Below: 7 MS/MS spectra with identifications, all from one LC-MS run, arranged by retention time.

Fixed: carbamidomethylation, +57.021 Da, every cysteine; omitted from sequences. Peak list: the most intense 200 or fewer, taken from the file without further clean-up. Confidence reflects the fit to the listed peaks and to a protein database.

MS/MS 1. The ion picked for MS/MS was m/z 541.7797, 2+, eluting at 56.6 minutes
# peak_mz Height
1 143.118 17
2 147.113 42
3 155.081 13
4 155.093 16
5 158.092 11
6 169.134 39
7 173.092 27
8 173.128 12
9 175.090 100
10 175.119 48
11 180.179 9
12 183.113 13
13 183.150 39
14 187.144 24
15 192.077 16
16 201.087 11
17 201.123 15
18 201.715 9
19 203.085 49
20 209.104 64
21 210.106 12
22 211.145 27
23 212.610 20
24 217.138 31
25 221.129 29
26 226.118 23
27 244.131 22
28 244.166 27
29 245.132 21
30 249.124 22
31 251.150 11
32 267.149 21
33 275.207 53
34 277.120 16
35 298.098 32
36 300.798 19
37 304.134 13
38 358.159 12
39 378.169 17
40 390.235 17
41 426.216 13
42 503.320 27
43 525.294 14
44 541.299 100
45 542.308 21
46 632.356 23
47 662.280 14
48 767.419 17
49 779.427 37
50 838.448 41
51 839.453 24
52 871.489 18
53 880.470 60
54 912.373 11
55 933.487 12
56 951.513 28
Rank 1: MATFEIDKK, 99%
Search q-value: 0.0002
Order taken from the database: none
Ion assignments: 147.113 is y1; 175.090 is a2; 203.085 is b2; 275.207 is y2; 304.134 is b3; 358.159 is EID internal; 378.169 is TFE internal; 390.235 is y3; 503.320 is y4; 632.356 is y5; 779.427 is y6; 880.470 is y7; 933.487 is y8-H2O; 951.513 is y8

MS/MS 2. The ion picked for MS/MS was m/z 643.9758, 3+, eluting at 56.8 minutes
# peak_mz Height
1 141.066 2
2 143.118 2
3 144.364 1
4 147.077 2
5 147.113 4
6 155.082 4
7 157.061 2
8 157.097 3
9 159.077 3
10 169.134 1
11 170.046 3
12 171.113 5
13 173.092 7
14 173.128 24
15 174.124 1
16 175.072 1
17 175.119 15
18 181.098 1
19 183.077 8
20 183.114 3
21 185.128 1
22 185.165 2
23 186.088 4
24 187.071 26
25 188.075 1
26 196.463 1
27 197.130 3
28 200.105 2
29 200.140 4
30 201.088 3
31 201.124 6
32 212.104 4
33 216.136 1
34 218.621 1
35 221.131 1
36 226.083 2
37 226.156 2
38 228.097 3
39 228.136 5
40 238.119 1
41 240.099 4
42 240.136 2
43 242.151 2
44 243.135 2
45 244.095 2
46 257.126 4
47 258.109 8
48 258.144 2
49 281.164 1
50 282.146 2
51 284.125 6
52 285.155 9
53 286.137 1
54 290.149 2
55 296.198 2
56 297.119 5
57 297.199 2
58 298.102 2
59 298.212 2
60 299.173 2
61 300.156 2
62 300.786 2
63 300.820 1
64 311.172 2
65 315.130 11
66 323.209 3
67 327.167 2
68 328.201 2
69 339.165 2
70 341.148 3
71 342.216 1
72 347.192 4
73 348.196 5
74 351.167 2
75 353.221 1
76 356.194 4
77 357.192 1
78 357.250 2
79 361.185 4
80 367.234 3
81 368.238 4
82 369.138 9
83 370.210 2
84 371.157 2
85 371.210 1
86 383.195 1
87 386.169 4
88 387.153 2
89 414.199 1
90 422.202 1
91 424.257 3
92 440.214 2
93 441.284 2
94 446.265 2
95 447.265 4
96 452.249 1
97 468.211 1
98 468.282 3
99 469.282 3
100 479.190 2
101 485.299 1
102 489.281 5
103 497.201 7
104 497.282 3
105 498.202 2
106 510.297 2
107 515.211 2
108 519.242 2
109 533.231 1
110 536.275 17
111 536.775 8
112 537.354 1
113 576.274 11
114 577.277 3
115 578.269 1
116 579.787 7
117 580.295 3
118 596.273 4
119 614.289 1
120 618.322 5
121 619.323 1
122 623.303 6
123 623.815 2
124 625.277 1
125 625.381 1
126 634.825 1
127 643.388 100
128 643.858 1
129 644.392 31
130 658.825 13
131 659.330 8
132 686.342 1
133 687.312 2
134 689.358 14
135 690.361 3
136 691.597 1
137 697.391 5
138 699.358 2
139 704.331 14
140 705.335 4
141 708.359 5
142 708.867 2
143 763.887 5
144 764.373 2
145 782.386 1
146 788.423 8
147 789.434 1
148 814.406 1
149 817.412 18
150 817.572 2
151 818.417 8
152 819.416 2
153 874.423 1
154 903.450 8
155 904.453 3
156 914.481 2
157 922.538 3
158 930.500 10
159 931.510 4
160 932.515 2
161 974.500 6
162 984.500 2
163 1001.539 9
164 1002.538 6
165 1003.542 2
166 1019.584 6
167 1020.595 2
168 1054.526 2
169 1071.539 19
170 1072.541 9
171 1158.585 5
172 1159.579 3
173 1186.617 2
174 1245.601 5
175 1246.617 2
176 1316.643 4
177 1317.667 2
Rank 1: EAGEQVASSPADVAEKADR, 99%
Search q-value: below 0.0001
Order taken from the database: E1-A2
Ion assignments: 173.092 is a2; 175.119 is y1; 181.098 is y3 2+; 183.077 is b2-H2O; 201.088 is b2; 240.099 is b3-H2O; 240.136 is VAS-H2O internal; 258.109 is b3; 258.144 is VAS internal; 282.146 is VAE-H2O internal; 284.125 is PAD internal; 286.137 is ADV internal; 290.149 is y2; 297.119 is GEQ-H2O internal; 299.173 is QVA internal; 300.156 is VAE internal; 315.130 is GEQ internal; 361.185 is y3; 369.138 is b4-H2O; 371.157 is SPAD internal; 383.195 is PADV internal; 386.169 is AGEQ internal; 387.153 is b4; 414.199 is GEQV internal; 489.281 is y4; 497.201 is b5-H2O; 498.202 is b5-H2O iso1; 515.211 is b5; 536.275 is y10 2+; 536.775 is y10 2+ iso1; 579.787 is y11 2+; 596.273 is b6-H2O; 614.289 is b6; 618.322 is y5; 619.323 is y5 iso1; 623.303 is y12 2+; 658.825 is y13 2+; 659.330 is y13 2+ iso1; 689.358 is y6; 690.361 is y6 iso1; 699.358 is y14-H2O 2+; 708.359 is y14 2+; 763.887 is y15-NH3 2+; 788.423 is y7; 903.450 is y8; 904.453 is y8 iso1; 974.500 is y9; 1054.526 is y10-NH3; 1071.539 is y10; 1072.541 is y10 iso1; 1158.585 is y11; 1159.579 is y11 iso1; 1245.601 is y12; 1316.643 is y13

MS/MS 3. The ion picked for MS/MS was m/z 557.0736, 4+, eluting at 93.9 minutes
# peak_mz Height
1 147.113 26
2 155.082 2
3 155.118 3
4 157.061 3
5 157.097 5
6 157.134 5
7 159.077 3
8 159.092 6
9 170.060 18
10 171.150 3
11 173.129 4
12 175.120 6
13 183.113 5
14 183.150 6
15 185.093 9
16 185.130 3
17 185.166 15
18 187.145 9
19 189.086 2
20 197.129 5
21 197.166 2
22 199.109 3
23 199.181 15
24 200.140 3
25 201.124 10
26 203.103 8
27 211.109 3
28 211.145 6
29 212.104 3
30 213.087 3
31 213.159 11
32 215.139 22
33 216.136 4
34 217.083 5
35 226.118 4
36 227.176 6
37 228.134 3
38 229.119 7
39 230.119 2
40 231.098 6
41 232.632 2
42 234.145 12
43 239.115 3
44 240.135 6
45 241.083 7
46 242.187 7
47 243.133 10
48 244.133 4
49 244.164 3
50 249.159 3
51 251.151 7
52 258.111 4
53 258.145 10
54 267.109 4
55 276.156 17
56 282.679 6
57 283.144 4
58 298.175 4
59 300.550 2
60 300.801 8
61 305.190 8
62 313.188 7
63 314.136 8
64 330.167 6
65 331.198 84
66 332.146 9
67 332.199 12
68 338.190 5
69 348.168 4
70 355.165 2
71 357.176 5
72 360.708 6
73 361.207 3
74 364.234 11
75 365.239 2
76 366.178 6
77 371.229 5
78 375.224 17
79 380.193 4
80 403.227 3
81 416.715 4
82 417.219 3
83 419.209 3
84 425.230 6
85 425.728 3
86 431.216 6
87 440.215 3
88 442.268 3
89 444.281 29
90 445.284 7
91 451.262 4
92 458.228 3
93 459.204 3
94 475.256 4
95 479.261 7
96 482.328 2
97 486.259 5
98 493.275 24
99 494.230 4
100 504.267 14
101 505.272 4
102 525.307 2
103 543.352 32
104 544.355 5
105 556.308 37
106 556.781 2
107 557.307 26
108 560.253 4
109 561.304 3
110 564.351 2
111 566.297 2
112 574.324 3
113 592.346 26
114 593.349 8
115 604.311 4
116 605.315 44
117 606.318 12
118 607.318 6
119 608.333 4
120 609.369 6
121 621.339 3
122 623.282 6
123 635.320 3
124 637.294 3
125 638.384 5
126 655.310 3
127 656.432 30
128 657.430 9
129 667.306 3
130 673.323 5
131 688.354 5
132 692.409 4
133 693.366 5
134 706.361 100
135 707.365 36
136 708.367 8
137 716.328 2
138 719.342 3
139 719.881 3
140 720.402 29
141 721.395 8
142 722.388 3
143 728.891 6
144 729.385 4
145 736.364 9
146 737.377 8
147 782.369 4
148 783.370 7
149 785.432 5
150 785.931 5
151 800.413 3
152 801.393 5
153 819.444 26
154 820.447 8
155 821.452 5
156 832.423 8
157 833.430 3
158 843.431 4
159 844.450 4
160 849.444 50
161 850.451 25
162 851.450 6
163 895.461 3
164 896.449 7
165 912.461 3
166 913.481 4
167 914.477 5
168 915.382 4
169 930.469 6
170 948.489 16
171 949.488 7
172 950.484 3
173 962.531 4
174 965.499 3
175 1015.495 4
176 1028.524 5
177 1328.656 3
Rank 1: LKEATIQEDKGATAILVLPSK, 99%
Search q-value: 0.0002
Order taken from the database: L1-K2, T5-D9, K10-T13
Ion assignments: 147.113 is y1; 157.097 is y3-H2O 2+; 216.136 is y2-H2O; 234.145 is y2; 242.187 is b2; 298.175 is LPS internal; 313.188 is y3-H2O; 331.198 is y3; 332.199 is y3 iso1; 371.229 is b3; 442.268 is b4; 444.281 is y4; 445.284 is y4 iso1; 486.259 is b14 3+; 525.307 is b5-H2O; 543.352 is y5; 544.355 is y5 iso1; 638.384 is b6-H2O; 656.432 is y6; 657.430 is y6 iso1; 693.366 is b13 2+; 719.881 is b14-H2O 2+; 728.891 is b14 2+; 785.432 is b15 2+; 785.931 is b15 2+ iso1; 1028.524 is b9
Likely also present: LLHEVQELTTEVEK (3+), giving 227.176 is b2; 276.156 is y2; 364.234 is b3; 375.224 is y3; 493.275 is b4; 504.267 is y4; 592.346 is b5; 605.315 is y5; 706.361 is y6; 720.402 is b6; 819.444 is y7; 849.444 is b7; 948.489 is y8; 962.531 is b8

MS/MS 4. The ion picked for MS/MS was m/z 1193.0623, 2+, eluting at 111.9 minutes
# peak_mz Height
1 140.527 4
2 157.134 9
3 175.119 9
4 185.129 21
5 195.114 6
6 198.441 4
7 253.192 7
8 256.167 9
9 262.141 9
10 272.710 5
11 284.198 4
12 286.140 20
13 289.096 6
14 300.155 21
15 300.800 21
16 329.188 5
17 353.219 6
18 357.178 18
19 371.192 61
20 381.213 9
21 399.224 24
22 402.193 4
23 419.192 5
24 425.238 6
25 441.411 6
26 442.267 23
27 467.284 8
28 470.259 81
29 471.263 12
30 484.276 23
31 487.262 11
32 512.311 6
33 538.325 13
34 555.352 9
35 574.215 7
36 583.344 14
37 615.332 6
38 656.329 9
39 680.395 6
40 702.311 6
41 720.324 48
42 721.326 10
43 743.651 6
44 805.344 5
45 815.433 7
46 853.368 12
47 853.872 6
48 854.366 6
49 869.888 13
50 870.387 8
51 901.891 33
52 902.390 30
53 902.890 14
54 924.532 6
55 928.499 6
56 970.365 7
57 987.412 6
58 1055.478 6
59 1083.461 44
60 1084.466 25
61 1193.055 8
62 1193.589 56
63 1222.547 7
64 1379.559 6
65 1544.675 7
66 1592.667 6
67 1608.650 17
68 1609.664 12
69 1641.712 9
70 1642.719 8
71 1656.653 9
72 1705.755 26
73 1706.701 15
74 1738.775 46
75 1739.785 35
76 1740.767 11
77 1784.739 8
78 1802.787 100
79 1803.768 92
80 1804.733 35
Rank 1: AIVDALPPPCESACALPM(ox)DVDK, 90%
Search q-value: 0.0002
Order taken from the database: A1-I2, P9-E11, S12-L16, P17-V20, D21-K22
Ion assignments: 157.134 is a2; 185.129 is b2; 262.141 is y2; 284.198 is b3; 286.140 is VDA internal; 300.155 is DAL internal; 381.213 is b4-H2O; 399.224 is b4; 442.267 is a5; 470.259 is b5; 471.263 is b5 iso1; 555.352 is a6; 574.215 is PM(ox)DVD internal; 583.344 is b6; 656.329 is y6-CH4SO; 680.395 is b7; 702.311 is y6-H2O; 720.324 is y6; 721.326 is y6 iso1; 853.368 is y15 2+; 853.872 is y15 2+ iso1; 869.888 is y16-CH4SO 2+; 870.387 is y16-CH4SO 2+ iso1; 901.891 is y16 2+; 902.390 is y16 2+ iso1; 902.890 is y16 2+ iso2; 1193.055 is precursor 2+; 1222.547 is y11; 1544.675 is y14-CH4SO; 1608.650 is y14; 1609.664 is y14 iso1; 1705.755 is y15; 1738.775 is y16-CH4SO; 1739.785 is y16-CH4SO iso1; 1784.739 is y16-H2O; 1802.787 is y16

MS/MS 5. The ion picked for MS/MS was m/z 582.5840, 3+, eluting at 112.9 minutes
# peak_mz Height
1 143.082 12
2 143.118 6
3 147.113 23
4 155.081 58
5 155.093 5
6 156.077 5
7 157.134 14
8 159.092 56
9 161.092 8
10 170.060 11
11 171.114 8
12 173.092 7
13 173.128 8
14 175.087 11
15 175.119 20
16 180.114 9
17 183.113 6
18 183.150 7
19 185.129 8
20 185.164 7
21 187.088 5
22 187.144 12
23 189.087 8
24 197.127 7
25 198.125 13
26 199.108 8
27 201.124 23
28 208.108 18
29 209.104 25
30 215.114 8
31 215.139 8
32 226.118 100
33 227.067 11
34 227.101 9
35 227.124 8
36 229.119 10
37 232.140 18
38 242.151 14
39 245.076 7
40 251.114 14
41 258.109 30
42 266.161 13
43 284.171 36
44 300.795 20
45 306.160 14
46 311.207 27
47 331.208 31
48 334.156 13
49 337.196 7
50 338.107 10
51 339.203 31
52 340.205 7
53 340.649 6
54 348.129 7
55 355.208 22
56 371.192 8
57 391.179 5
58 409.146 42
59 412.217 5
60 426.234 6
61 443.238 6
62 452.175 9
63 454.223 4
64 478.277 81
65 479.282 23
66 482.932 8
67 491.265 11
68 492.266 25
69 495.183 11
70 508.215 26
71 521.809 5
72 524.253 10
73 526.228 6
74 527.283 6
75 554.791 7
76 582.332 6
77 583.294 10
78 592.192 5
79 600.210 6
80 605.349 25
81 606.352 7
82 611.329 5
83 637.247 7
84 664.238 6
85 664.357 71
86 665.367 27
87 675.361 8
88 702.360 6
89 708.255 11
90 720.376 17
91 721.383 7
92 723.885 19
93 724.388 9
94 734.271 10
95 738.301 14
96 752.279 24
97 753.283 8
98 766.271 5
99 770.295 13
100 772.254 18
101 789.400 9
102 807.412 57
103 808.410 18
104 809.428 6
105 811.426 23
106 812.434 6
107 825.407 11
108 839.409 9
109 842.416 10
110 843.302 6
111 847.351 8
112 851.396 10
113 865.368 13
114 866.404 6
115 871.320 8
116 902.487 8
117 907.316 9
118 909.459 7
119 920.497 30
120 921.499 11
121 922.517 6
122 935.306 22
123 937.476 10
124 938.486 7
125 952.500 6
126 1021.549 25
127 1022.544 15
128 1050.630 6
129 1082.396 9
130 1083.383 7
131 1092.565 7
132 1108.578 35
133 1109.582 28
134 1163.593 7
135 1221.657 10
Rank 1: AHM(ox)DEDGYFWFVGR, 99%
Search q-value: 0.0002
Order taken from the database: A1-H2, M3-E5, D6-G7
Ion assignments: 159.092 is immonium W; 175.119 is y1; 209.104 is b2; 215.114 is y2-NH3; 232.140 is y2; 331.208 is y3; 478.277 is y4; 479.282 is y4 iso1; 600.210 is b5; 664.357 is y5; 708.255 is b7-CH4SO; 772.254 is b7; 811.426 is y6; 812.434 is y6 iso1; 871.320 is b8-CH4SO; 935.306 is b8; 1082.396 is b9

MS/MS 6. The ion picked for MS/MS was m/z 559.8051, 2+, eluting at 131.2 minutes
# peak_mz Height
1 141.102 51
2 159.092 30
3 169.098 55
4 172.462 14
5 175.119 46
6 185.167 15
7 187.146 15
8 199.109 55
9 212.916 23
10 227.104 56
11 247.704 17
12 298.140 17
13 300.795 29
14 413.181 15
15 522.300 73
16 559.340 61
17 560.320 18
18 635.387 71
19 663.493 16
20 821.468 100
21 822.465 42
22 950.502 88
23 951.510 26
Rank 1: APEWLSFIR, 99%
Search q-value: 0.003
Order taken from the database: A1-P2, S6-I8
Ion assignments: 141.102 is a2; 159.092 is immonium W; 169.098 is b2; 175.119 is y1; 199.109 is PE-CO internal; 227.104 is PE internal; 298.140 is b3; 413.181 is PEW internal; 522.300 is y4; 635.387 is y5; 821.468 is y6; 822.465 is y6 iso1; 950.502 is y7; 951.510 is y7 iso1

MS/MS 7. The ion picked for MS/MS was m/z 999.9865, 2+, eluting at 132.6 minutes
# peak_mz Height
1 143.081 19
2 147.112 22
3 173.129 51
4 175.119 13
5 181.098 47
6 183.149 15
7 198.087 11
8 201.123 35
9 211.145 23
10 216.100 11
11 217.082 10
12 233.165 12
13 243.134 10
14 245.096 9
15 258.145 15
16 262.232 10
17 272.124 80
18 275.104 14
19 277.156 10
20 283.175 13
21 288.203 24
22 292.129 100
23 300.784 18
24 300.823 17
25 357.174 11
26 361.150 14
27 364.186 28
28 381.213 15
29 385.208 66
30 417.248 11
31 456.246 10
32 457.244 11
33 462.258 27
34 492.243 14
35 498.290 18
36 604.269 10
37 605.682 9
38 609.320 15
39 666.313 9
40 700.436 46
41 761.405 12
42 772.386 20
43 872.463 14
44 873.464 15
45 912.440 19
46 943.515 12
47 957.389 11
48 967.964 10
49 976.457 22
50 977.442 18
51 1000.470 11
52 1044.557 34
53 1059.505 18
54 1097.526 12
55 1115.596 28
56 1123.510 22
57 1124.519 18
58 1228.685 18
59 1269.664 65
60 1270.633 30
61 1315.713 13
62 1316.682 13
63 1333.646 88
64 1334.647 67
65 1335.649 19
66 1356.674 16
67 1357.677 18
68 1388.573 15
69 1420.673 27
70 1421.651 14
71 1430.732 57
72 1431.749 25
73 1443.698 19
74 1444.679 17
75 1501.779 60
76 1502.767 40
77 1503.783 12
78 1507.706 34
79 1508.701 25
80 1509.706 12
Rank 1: SLYQSSPLFGM(ox)YFSVEK, 90%
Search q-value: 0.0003
Order taken from the database: S1-L2, P7-L8, G10-M11, S14-E16
Ion assignments: 147.112 is y1; 173.129 is a2; 201.123 is b2; 258.145 is y2-H2O; 272.124 is SSP internal; 364.186 is b3; 385.208 is SSPL internal; 462.258 is y4; 492.243 is b4; 609.320 is y5; 666.313 is b6; 772.386 is y6; 912.440 is y8-CH4SO; 976.457 is y8; 1123.510 is y9; 1124.519 is y9 iso1; 1333.646 is y11; 1334.647 is y11 iso1; 1335.649 is y11 iso2; 1356.674 is y12-CH4SO; 1357.677 is y12-CH4SO iso1; 1420.673 is y12; 1507.706 is y13; 1508.701 is y13 iso1; 1509.706 is y13 iso2

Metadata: The material is from Rattus norvegicus. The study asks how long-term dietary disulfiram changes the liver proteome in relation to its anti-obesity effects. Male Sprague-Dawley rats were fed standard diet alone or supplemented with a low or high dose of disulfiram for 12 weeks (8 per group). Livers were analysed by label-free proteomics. Sample conditions: strain: Sprague-Dawley; material: liver; treatment: none (standard diet alone); dose: 0 mg/kg body weight; medium: standard diet; time: 12 weeks. Proteolysis was carried out with trypsin. Peptides were fragmented with HCD and the spectra were recorded on Q Exactive.